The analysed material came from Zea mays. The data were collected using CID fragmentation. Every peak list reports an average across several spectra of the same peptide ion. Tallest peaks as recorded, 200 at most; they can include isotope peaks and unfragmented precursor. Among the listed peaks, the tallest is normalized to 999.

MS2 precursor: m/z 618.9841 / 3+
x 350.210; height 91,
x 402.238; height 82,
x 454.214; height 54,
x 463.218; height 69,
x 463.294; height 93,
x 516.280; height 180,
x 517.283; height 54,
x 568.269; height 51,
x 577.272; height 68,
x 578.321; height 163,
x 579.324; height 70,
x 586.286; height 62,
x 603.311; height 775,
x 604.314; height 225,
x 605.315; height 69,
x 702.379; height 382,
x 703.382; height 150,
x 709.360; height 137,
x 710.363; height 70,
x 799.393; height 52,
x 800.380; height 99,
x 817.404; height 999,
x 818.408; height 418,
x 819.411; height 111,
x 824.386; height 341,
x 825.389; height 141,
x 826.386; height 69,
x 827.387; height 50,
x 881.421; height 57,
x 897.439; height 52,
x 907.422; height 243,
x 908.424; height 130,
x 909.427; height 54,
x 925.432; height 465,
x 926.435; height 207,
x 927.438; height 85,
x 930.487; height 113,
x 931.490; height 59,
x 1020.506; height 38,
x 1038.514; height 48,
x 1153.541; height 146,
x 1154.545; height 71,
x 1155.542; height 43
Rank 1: LHVIDMDTIDVSNLNR, high
Explained intensity: 99%
Bonds covered: 11 of 15
What each peak is: y3 (402.238), y4 (516.280), y5 (603.311), y6 (702.379), y7 (817.404), y8 (930.487), b3 (350.210), b4 (463.294), b5 (578.321), b6 (709.360), b7 (824.386), b8 (925.432), b8(2+) (463.218), b9 (1038.514), b10 (1153.541), b10(2+) (577.272), y5-NH3 (586.286), y7-H2O (799.393), y7-NH3 (800.380), b8-H2O (907.422), b8-H2O(2+) (454.214), b9-H2O (1020.506), b10-H2O(2+) (568.269), a8 (897.439), y4 isotope (517.283), b5 isotope (579.324), y5 isotope (604.314), y5 2nd isotope (605.315), y6 isotope (703.382), b6 isotope (710.363), y7 isotope (818.408), y7 2nd isotope (819.411), b7 isotope (825.389), b7 2nd isotope (826.386), b7 3rd isotope (827.387), b8-H2O isotope (908.424), b8-H2O 2nd isotope (909.427), b8 isotope (926.435), b8 2nd isotope (927.438), y8 isotope (931.490), b10 isotope (1154.545), b10 2nd isotope (1155.542)